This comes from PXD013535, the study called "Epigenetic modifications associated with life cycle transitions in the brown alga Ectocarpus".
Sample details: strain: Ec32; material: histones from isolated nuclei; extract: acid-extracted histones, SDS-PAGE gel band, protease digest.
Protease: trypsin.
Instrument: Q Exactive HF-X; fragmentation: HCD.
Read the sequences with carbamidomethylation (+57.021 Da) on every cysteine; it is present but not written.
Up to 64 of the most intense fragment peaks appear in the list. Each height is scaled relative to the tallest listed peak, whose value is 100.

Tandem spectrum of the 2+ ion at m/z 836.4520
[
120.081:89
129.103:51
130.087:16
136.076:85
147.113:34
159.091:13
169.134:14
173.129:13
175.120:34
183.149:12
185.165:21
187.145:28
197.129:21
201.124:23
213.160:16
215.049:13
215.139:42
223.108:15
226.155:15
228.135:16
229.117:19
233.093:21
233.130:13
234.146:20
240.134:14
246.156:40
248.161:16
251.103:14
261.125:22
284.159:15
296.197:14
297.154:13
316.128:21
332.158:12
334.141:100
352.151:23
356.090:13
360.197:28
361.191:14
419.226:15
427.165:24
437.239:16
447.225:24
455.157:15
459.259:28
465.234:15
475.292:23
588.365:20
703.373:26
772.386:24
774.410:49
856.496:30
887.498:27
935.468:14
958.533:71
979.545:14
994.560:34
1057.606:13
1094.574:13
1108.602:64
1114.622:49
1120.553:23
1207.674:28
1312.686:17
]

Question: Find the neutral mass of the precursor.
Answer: Take the m/z, subtract 1.00728, multiply what remains by 2, and you get 1670.889 Da.

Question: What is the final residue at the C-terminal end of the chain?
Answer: That is lysine (K).

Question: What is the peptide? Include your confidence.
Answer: YSTLVNGYSVLNLTK 99%

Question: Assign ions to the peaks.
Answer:
129.103  y1-H2O
130.087  y1-NH3
136.076  immonium Y
147.113  y1
223.108  a2
233.093  b2-H2O
248.161  y2
251.103  b2
334.141  b3-H2O
352.151  b3
437.239  a4
447.225  b4-H2O
465.234  b4
475.292  y4
994.560  y9
1108.602  y10
1207.674  y11

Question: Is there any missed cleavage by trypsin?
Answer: None were missed.

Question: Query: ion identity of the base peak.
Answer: Ion: b3-H2O. m/z: 334.141. Corresponds to the first 3 residues (YST), charge 1+ after loss of water.